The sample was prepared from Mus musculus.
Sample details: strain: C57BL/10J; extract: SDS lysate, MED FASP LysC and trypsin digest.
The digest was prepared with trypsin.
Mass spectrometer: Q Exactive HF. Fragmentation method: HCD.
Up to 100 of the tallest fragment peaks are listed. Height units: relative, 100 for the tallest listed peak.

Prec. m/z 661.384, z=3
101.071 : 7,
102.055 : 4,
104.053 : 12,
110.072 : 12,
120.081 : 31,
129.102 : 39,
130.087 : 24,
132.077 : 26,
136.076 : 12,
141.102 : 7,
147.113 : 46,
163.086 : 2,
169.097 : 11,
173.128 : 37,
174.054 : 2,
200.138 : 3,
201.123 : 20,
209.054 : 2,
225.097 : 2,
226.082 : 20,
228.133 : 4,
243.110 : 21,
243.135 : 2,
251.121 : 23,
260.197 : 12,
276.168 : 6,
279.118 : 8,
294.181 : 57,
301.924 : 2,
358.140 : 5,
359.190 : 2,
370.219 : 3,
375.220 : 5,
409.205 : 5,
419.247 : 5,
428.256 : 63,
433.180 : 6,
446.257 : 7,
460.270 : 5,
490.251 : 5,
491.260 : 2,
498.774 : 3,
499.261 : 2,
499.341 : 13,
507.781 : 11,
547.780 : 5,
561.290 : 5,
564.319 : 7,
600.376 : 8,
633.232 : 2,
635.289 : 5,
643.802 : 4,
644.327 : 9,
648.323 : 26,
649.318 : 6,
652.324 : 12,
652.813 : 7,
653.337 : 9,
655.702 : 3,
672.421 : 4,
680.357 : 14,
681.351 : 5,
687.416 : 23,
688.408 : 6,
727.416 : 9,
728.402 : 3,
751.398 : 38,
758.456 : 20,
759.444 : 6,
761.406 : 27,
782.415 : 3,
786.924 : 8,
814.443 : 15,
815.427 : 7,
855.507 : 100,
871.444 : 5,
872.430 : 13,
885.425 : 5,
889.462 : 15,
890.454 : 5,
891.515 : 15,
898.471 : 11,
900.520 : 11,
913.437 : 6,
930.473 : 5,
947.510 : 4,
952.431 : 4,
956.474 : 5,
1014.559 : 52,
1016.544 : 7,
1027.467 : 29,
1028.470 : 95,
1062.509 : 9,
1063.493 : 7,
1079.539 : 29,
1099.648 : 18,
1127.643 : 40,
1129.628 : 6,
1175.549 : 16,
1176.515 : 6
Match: TVSERITLNLPASTPVRK
Certainty: very high
PTMs: none; Elemental formula: C86H152N26O27; Monoisotopic mass: 1981.1320 Da; Share of listed intensity explained: 40%; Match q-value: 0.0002; Order taken from the database: T1-V2, S3-L8, P15-R17
Marked peaks:
- 855.507: y8
- 428.256: y8++
- 1014.559: b9
- 147.113: y1
- 1127.643: b10
- 129.102: y1-H2O
- 173.128: a2
- 130.087: y1-NH3
- 687.416: y6
- 201.123: b2
- 758.456: y7
- 1099.648: a10
- 891.515: y16++
- 499.341: y4
- 507.781: b9++
- 900.520: b8
- 600.376: y5
- 564.319: b10++
- 419.247: y8-H2O++
- 102.055: immonium E
- 782.415: b15-NH3++
- 655.702: prec-NH3+++
- 498.774: b9-H2O++